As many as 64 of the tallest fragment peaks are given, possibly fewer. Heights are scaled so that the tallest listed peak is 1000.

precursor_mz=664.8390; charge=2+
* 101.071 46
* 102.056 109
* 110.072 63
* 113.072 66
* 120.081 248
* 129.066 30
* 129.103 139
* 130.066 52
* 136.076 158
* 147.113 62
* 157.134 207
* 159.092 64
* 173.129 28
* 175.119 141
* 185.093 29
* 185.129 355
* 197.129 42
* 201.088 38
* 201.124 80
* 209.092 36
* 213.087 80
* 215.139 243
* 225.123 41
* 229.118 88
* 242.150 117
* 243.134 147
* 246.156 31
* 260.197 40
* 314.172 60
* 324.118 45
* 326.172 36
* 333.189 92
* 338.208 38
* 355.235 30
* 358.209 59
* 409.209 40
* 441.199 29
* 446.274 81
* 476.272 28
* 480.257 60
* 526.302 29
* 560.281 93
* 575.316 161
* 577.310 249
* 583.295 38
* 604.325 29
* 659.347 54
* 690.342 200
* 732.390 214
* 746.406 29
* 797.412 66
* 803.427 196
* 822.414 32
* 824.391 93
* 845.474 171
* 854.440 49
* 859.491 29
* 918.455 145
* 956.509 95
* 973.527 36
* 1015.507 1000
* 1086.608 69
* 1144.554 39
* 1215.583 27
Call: LAEPDLDELSAR
Est. probability: 99%
Precursor mass error: +1.1 ppm; Bonds covered: 11 of 11; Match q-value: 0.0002; Taxon: Trypanosoma brucei; Precursor neutral mass: 1327.663 Da; Residues the ladder does not order: none
Ion assignments: 175.119 (y1 +R); 246.156 (y2 +A); 333.189 (y3 +S); 446.274 (y4 +L); 575.316 (y5 +E); 690.342 (y6 +D); 803.427 (y7 +L); 918.455 (y8 +D); 1015.507 (y9 +P); 1144.554 (y10 +E); 1215.583 (y11 +A); 185.129 (b2 +LA); 314.172 (b3 +E); 157.134 (a2); 173.129 (int LS-CO); 185.093 (int PD-CO); 201.088 (int AE); 201.124 (int LS); 213.087 (int PD); 215.139 (int EL-CO); 225.123 (int EL-H2O); 229.118 (int DL); 243.134 (int EL); 326.172 (int PDL); 441.199 (int PDLD); 102.056 (imm(E))

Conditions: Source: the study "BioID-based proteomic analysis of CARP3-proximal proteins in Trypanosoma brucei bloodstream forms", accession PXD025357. Derived from Trypanosoma brucei. Recorded for this sample: material: cells; time: bloodstream form. Proteins were proteolysed with trypsin. Spectrometer: Q Exactive. Where isotope peaks gave a fragment's charge, it was converted to its singly charged m/z.